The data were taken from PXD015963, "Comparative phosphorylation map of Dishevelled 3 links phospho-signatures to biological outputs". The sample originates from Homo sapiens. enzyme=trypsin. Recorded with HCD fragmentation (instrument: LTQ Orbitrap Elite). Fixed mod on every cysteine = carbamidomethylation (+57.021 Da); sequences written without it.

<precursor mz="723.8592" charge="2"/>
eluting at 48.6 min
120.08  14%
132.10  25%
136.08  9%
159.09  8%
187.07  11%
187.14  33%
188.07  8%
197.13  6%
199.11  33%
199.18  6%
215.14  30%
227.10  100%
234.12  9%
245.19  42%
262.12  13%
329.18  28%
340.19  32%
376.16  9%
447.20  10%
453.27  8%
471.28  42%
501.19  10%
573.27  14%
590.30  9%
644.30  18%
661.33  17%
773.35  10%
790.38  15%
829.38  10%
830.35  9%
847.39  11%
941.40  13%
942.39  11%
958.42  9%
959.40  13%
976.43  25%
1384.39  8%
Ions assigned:
- 132.10: y(1)
- 245.19: y(2)
- 471.28: y(4)
- 215.14: b(2)
- 329.18: b(3)
- 590.30: b(5)
- 661.33: b(6)
- 790.38: b(7)
- 847.39: b(8)
- 976.43: b(9)
- 453.27: y(4)-H2O
- 197.13: b(2)-H2O
- 573.27: b(5)-NH3
- 644.30: b(6)-NH3
- 773.35: b(7)-NH3
- 829.38: b(8)-H2O
- 958.42: b(9)-H2O
- 187.14: a(2)
- 187.07: int EG
- 199.11: int EP-CO
- 227.10: int EP
- 234.12: int NF-CO
- 262.12: int NF
- 340.19: int PEL
- 376.16: int NFN
- 447.20: int NFNA
- 120.08: immonium F
Sequence: TLNFNAEGEPELL [almost certain]
Chemical formula: C64H99N15O23
Error: +0.0 ppm
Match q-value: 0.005
Measured neutral mass: 1445.704 Da
Specificity: one end was not made by the enzyme